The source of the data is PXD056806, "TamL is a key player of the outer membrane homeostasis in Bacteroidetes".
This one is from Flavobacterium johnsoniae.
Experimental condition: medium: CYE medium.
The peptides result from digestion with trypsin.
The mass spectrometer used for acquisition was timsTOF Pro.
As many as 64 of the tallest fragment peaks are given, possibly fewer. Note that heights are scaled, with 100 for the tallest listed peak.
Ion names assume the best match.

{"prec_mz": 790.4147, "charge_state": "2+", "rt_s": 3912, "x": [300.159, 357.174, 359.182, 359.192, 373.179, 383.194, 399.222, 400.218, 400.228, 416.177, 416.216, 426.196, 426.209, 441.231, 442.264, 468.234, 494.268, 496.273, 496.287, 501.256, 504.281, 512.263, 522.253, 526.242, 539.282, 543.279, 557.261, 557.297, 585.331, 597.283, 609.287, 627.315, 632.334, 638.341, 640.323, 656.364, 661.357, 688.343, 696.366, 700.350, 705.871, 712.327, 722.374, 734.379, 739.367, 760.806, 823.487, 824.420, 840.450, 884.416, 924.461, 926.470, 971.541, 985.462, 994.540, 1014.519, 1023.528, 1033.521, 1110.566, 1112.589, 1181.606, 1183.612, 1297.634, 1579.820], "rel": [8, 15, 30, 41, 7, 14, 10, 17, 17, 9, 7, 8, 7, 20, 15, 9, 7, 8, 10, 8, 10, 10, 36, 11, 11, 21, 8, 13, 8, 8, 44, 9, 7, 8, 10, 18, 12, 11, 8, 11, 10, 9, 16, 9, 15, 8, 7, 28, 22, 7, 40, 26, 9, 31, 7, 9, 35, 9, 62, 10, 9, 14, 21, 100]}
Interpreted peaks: 357.174 [int GIDA], 359.192 [y3], 399.222 [b4], 512.263 [y9^2+], 522.253 [y4], 539.282 [b6-H2O], 557.297 [b6], 609.287 [y5], 638.341 [b7-H2O], 656.364 [b7], 696.366 [y13-H2O^2+], 722.374 [y6], 840.450 [b9-H2O], 924.461 [y8], 971.541 [b10], 1023.528 [y9], 1110.566 [y10], 1181.606 [y11], 1579.820 [parent]
Best candidate: LGIDASVTTLSYPDK
Certainty: 99%
Lower-ranked matches: none in contention
Modified residues: none
Intensity explained: 48%
Bond coverage: 8 of 14
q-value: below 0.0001
Source protein: Membrane fusion protein, cobalt-zinc-cadmium efflux system (SAMN05444388_1217, A0A1M5VXF2)
Taxon: Flavobacterium johnsoniae
Precursor neutral mass: 1578.815 Da
Residues whose order the peaks leave open: L1-D4, P13-K15